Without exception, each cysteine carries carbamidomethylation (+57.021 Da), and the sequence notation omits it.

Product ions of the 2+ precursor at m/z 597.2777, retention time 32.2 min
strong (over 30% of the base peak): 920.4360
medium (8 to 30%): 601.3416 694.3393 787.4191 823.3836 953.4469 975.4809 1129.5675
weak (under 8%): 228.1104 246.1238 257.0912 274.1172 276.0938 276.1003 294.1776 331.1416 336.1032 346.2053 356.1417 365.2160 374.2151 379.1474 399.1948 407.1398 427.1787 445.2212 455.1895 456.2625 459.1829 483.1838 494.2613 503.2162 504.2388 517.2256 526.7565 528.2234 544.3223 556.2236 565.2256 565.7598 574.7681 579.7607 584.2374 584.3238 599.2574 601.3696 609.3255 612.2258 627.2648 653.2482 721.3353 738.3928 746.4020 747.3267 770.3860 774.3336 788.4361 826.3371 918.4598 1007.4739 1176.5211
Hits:
* AM(+15.99)GMWGGLQAR, probability 90%
Elemental formula: C50H80N16O14S2; Theoretical neutral mass: 1192.5481 Da; Share of listed intensity explained: 21%; Bond coverage: 6 of 10; Protein match: Type I protein secretion ATP-binding protein RsaD (rsaD, A0A0H3C5F7); Taxon: Caulobacter vibrioides; Neutral mass: 1192.541 Da; Order not fixed by the main ion series: A1-M2, G7-L8, Q9-R11
Labelled peaks: 601.3416 = y6; 975.4809 = y9; 787.4191 = y7; 544.3223 = y5; 276.1003 = b3; 918.4598 = y8; 770.3860 = y7-NH3; 336.1032 = int(M(+15.99)GM); 407.1398 = b4; 379.1474 = a4; 374.2151 = y3
Likely also present: WSPEEAEAFK, charge 2, m/z 597.28; its peaks: 274.1172 = b2; 365.2160 = y3; 494.2613 = y4; 694.3393 = y6; 823.3836 = y7; 920.4360 = y8

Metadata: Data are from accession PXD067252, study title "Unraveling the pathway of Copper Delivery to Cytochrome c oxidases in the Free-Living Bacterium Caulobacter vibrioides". Source organism: Caulobacter vibrioides NA1000. The protease used was trypsin. The instrument used was timsTOF Pro.